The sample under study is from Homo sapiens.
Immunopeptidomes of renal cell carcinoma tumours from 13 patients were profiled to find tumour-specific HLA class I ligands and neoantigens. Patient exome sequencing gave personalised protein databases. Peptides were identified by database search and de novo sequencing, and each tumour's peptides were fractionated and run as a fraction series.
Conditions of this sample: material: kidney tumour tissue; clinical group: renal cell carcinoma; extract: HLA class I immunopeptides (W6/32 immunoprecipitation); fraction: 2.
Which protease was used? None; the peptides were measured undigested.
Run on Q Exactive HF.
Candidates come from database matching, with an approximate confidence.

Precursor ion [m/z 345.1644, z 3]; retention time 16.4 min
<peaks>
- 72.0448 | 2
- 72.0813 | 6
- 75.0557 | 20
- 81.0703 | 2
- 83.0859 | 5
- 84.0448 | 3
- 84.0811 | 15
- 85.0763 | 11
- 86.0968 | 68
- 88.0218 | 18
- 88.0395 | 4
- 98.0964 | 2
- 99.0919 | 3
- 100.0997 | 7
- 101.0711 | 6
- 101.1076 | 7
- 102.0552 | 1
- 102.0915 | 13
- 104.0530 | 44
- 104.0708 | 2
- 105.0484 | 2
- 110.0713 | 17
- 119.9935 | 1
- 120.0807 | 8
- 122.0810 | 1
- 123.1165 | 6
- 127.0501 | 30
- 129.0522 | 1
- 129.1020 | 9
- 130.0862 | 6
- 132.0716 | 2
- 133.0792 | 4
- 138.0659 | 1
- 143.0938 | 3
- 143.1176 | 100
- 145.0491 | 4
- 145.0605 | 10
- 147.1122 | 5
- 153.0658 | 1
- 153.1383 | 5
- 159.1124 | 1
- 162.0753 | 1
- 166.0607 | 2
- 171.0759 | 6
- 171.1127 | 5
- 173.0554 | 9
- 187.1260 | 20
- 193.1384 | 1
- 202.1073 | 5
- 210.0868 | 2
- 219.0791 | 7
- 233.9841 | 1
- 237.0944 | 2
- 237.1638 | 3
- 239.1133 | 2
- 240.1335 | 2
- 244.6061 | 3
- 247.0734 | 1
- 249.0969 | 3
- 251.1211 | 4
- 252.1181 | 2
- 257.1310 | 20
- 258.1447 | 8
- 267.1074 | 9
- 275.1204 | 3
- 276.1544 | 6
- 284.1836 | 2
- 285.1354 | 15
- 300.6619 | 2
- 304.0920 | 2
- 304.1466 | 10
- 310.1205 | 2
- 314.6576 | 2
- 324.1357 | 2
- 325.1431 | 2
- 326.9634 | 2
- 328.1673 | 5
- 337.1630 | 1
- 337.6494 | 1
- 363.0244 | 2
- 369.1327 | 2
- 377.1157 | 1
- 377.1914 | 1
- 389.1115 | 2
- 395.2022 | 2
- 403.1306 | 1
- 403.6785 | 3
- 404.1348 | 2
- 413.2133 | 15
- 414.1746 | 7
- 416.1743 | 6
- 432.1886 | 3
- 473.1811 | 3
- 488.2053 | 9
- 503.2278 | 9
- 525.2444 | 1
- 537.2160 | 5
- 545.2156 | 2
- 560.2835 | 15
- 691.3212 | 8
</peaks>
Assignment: GIGDMFHEK
Confidence: 0.99
Modifications: none; Formula: C45H68N12O14S; Precursor mass error: +1.5 ppm; Bonds covered: 7 of 8; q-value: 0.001; Source protein: Collagen alpha-2(VI) chain (COL6A2, P12110); Position in protein: 758-766; Residues whose order the peaks leave open: G1-I2
Ions assigned:
143.1176: a2
86.0968: L/I immonium
104.0530: M immonium
110.0713: H immonium
560.2835: y4
84.0811: K-NH3 immonium
285.1354: internal-FH
413.2133: y3
145.0605: internal-GD-CO
267.1074: internal-HE
129.1020: y1-H2O
173.0554: internal-GD
120.0807: F immonium
258.1447: y2-H2O
691.3212: y5
219.0791: internal-DM-CO
414.1746: internal-FHE
101.1076: K immonium
130.0862: y1-NH3
276.1544: y2
416.1743: internal-MFH
147.1122: y1
171.1127: b2
88.0395: D immonium
403.6785: y6²⁺
249.0969: internal-HE-H2O
432.1886: y7²⁺
84.0448: E-H2O immonium
545.2156: internal-MFHE
239.1133: internal-HE-CO
395.2022: y3-H2O
247.0734: internal-DM
102.0552: E immonium
337.6494: y5-NH3²⁺
337.1630: y5-H2O²⁺